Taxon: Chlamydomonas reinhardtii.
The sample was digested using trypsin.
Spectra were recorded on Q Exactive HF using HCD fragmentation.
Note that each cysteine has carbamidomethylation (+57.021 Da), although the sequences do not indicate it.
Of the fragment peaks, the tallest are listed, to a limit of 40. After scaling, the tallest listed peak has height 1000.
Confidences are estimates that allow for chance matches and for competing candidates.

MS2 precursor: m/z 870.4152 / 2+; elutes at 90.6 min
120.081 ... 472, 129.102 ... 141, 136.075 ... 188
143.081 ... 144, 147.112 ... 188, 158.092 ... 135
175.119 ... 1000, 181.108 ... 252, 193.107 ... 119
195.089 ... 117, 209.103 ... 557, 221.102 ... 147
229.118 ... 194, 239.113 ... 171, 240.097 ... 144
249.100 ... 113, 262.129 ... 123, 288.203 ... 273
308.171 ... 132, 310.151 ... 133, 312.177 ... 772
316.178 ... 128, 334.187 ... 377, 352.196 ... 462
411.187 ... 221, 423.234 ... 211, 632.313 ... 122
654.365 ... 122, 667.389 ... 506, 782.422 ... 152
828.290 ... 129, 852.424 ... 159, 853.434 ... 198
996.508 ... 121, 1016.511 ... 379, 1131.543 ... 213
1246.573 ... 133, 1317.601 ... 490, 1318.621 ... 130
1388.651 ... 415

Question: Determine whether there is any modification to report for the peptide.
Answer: No reportable modification.

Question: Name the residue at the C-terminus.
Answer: Arginine (R)

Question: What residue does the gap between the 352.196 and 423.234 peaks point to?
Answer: For a gap of 71.038, the match is alanine (A), with residue mass 71.037.

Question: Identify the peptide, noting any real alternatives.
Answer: LTHAADDYADILEHR [very likely]

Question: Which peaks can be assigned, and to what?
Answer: immonium Y at 136.075 | int AA at 143.081 | y1-NH3 at 158.092 | y1 at 175.119 | int HA-CO at 181.108 | int HA at 209.103 | int TH-H2O at 221.102 | int DI at 229.118 | int TH at 239.113 | int THA at 310.151 | y2 at 312.177 | b3-H2O at 334.187 | b3 at 352.196 | b4 at 423.234 | y5 at 667.389 | y6 at 782.422 | y8 at 1016.511 | y9 at 1131.543 | y10 at 1246.573 | y11 at 1317.601 | y12 at 1388.651

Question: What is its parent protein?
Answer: Fibronectin type-III domain-containing protein (CHLRE_08g383101v5, A0A2K3DI75), residues 64 to 78.

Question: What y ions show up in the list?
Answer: y1, y2, y5, y6, y8, y9, y10, y11 and y12.

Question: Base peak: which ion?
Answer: Peak at m/z 175.119, assigned y1: the last residue (R), charge 1+.

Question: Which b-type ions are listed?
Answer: b3 and b4.